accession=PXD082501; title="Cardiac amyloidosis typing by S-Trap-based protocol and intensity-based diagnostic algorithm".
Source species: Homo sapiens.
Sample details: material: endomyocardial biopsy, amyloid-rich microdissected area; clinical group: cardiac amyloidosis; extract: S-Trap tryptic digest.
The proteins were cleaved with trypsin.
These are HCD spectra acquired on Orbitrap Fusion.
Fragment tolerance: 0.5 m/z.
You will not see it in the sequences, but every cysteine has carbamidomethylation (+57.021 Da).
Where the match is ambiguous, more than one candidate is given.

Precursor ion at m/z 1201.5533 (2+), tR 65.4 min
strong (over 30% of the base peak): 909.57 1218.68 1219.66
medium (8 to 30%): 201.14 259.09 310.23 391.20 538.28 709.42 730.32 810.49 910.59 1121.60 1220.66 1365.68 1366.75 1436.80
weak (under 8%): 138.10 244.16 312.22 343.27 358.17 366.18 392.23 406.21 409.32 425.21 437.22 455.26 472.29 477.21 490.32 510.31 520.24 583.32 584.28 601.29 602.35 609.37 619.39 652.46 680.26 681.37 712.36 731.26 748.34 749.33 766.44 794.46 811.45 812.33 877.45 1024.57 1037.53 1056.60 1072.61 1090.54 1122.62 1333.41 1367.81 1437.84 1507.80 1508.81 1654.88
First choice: EEVDQM[Oxidation]FAAFPPDVTGNLDYK (prob. 0.99)
PTMs: oxidation on M6 | Precursor mass error: +5.7 ppm | Matched intensity: 69% | Measured neutral mass: 2401.092 Da | Residues the ladder does not order: D4-Q5, Y20-K21
Peak annotations: {"1218.68": "y11", "1219.66": "y11 M+1", "909.57": "y8", "1365.68": "y12", "910.59": "y8 M+1", "1366.75": "y12 M+1", "810.49": "y7", "1121.60": "y10", "310.23": "y2", "709.42": "y6", "730.32": "b6-H2O", "259.09": "b2", "1436.80": "y13", "538.28": "y4", "1122.62": "y10 M+1", "1507.80": "y14", "583.32": "b5-H2O", "1437.84": "y13 M+1", "601.29": "b5", "811.45": "y7 M+1", "1072.61": "y19++", "520.24": "y4-H2O", "1508.81": "y14 M+1", "748.34": "b6", "358.17": "b3", "877.45": "b7-H2O", "1654.88": "y15", "425.21": "y3", "1024.57": "y9", "1037.53": "b9", "652.46": "y5", "455.26": "b4-H2O"}